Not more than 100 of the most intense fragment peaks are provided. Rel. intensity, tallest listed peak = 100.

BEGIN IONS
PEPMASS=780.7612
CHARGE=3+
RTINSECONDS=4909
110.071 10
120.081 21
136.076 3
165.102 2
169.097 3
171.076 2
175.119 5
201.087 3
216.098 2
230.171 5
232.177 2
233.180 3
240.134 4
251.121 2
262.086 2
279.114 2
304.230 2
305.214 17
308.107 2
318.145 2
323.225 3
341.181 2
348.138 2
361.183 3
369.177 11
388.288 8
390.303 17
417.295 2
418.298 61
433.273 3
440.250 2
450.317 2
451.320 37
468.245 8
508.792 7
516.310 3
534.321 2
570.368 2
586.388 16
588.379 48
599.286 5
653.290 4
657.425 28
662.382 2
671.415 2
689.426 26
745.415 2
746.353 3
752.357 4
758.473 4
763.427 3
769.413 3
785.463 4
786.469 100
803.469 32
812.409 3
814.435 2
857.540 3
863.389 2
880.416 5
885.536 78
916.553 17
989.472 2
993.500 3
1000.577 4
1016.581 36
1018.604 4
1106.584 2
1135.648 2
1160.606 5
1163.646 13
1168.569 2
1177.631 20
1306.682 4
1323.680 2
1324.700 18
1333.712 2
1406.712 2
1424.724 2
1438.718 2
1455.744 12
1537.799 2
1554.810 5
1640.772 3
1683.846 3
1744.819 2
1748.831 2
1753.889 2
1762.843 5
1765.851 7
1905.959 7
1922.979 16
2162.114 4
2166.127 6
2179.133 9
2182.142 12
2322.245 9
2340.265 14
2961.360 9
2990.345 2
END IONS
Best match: [+304.2071]-LPAAEVMFC[+57.0215]TLNTHK[+304.2071]
P(correct): 99%
Monoisotopic mass: 2339.2627 Da | Explained intensity: 81% | Backbone bonds with an ion: 13 of 14 | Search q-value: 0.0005 | Protein match: PDZ domain-containing protein GIPC1 (Gipc1, Q9Z254) | Residues: 92-106 | Organism: Rattus norvegicus
Ion assignments: b_5 (786.469), b_6 (885.536), b_1 (418.298), y_2 (588.379), y_1 (451.320), b_7 (1016.581), y_4 (803.469), b_4 (657.425), y_3 (689.426), immonium F (120.081), y_7 (1177.631), y_8 (1324.700), y_5 (916.553), a_1 (390.303), tag ion (305.214), b_3 (586.388), y_14 (1922.979), prec (2340.265), b_8 (1163.646), y_9 (1455.744), int PAAE (369.177), immonium H (110.071), int PAAEV (468.245), y_14-NH3 (1905.959), y_10 (1554.810), y_7-NH3 (1160.606), int PAAEVM (599.286), y_4-H2O (785.463), y_6-NH3 (1000.577), y_8-H2O (1306.682), a_5 (758.473), int PAA (240.134), a_6 (857.540), int AE (201.087), int PA (169.097), y_11 (1683.846), b_10 (1424.724), int MF (279.114), int MF-CO (251.121), y_9-NH3 (1438.718), int FC[+57.0215] (308.107), a_8 (1135.648), b_9 (1323.680), y_3-H2O (671.415), int C[+57.0215]T (262.086), y_2-H2O (570.368), b_11 (1537.799), int NT (216.098), b_10-H2O (1406.712)

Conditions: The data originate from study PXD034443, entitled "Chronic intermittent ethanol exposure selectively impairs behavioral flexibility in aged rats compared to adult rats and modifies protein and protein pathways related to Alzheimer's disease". The sample was sourced from Rattus norvegicus. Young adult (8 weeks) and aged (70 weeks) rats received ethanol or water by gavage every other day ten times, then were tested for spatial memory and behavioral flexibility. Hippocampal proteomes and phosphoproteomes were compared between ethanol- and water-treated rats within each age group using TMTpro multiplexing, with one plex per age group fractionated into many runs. Digested with trypsin. The instrument in this experiment was Q Exactive HF.